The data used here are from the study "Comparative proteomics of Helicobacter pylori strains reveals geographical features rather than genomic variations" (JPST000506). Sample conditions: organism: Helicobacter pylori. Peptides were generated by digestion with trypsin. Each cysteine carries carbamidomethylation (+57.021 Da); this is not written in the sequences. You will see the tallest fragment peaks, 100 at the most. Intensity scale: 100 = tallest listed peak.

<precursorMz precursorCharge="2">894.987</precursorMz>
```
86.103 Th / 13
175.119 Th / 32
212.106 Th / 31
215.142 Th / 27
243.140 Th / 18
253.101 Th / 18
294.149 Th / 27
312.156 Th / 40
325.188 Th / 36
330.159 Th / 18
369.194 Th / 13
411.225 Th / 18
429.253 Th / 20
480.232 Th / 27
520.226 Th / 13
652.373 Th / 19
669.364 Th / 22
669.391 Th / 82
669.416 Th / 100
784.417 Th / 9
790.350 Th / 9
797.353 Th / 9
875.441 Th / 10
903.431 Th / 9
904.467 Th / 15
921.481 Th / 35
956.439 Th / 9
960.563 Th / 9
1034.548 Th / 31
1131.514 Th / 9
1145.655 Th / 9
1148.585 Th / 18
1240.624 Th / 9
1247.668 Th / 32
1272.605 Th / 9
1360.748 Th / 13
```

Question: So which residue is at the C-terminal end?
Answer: Arginine (R).

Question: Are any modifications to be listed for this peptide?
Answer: No reportable modification.

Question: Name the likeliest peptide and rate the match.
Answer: ELSVLVNIHDPNLVAR [99%]

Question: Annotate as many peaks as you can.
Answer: y1 = 175.119, a2 = 215.142, b2 = 243.140, b3-H2O = 312.156, internal PNL = 325.188, b3 = 330.159, b4-H2O = 411.225, y6-NH3 = 652.373, y6 = 669.416, y7 = 784.417, y8-H2O = 903.431, y8-NH3 = 904.467, y8 = 921.481, y9 = 1034.548, y10 = 1148.585, y11 = 1247.668, y12 = 1360.748

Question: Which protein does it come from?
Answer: Probable iron chelatin transport ATP-binding protein HP_0888 (HP_0888, O05732, Helicobacter pylori), residues 190 to 205.

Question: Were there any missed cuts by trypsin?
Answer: Zero.

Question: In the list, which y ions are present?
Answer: y1, y6, y7, y8, y9, y10, y11 and y12.